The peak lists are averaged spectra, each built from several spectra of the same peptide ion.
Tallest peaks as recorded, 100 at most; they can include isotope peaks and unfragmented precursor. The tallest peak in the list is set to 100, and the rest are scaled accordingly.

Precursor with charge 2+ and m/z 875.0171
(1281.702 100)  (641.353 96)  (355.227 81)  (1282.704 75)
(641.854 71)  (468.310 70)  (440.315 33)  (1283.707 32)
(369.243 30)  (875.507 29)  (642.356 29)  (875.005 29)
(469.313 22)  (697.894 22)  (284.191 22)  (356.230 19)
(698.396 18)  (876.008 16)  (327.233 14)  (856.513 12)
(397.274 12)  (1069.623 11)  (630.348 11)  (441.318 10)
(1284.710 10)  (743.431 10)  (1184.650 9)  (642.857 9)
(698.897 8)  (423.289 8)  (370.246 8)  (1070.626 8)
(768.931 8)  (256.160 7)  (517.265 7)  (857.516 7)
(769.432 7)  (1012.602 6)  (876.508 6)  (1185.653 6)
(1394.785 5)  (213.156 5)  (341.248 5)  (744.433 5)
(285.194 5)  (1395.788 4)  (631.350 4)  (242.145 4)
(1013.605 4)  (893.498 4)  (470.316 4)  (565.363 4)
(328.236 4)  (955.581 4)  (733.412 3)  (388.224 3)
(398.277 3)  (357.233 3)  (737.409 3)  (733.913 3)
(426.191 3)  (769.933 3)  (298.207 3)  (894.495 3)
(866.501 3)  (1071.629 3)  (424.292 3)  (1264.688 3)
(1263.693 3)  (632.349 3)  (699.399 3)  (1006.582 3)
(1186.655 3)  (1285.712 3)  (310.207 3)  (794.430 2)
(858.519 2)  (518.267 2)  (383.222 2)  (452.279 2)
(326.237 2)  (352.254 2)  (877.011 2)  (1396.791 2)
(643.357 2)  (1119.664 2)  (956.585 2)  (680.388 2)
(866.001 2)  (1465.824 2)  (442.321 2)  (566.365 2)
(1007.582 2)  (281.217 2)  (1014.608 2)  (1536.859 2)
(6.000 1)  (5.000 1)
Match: LVAALPN[+0.9840]GGVLLLENVR
Assignment confidence: 99%
Modifications: deamidation on N7
Chemical formula: C79H137N21O23
Cleavages seen: 13 of 16
Order not shown by the fragments: L1-V2, N15-R17
What each peak is: 213.156 b2, 242.145 int VAA, 256.160 int AAL, 284.191 b3, 285.194 b3 13C, 326.237 int VLL, 327.233 a4, 328.236 a4 13C, 355.227 b4, 356.230 b4 13C, 357.233 b4 13C2, 388.224 y3, 426.191 int PN[+0.9840]GGV, 440.315 a5, 441.318 a5 13C, 442.321 a5 13C2, 468.310 b5, 469.313 b5 13C, 470.316 b5 13C2, 517.265 y4, 518.267 y4 13C, 565.363 b6, 566.365 b6 13C, 630.348 y5, 631.350 y5 13C, 632.349 y5 13C2, 641.353 y12(2+), 641.854 y12(2+) 13C, 642.356 y12(2+) 13C2, 642.857 y12(2+) 13C3, 680.388 b7, 697.894 y13(2+), 698.396 y13(2+) 13C, 698.897 y13(2+) 13C2, 699.399 y13(2+) 13C3, 733.412 y14(2+), 733.913 y14(2+) 13C, 737.409 b8, 743.431 y6, 744.433 y6 13C, 768.931 y15(2+), 769.432 y15(2+) 13C, 769.933 y15(2+) 13C2, 794.430 b9, 856.513 y7, 857.516 y7 13C, 858.519 y7 13C2, 866.001 p-18(2+), 866.501 p-18(2+) 13C, 875.005 p(2+), 875.507 p(2+) 13C, 876.008 p(2+) 13C2, 876.508 p(2+) 13C3, 893.498 b10, 894.495 b10 13C, 955.581 y8, 956.585 y8 13C, 1006.582 b11, 1007.582 b11 13C, 1012.602 y9, 1013.605 y9 13C, 1014.608 y9 13C2, 1069.623 y10, 1070.626 y10 13C, 1071.629 y10 13C2, 1119.664 b12, 1184.650 y11, 1185.653 y11 13C, 1186.655 y11 13C2, 1263.693 y12-18, 1264.688 y12-18 13C, 1281.702 y12, 1282.704 y12 13C, 1283.707 y12 13C2, 1284.710 y12 13C3, 1394.785 y13, 1395.788 y13 13C, 1396.791 y13 13C2, 1465.824 y14, 1536.859 y15

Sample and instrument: The sample was taken from Zea mays. Peptides were fragmented with CID.